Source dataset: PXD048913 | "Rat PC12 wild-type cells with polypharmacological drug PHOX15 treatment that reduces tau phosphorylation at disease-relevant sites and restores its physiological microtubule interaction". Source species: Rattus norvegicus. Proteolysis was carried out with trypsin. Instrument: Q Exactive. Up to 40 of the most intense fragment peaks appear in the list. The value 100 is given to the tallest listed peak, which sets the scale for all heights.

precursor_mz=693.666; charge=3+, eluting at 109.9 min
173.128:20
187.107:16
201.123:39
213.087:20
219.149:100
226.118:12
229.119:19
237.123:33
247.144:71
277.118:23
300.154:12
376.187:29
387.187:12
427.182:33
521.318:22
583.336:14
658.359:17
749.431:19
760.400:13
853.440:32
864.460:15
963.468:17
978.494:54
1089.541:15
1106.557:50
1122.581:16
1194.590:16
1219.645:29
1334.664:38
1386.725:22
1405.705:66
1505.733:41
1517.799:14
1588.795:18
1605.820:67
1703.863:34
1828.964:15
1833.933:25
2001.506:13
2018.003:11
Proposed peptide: MDIDVPDVDVQGPDWHLK - 60%
Precursor neutral mass: 2077.976 Da
Marked peaks: 1505.733 = y13; 963.468 = y8-NH3; 1194.590 = y10; 583.336 = y4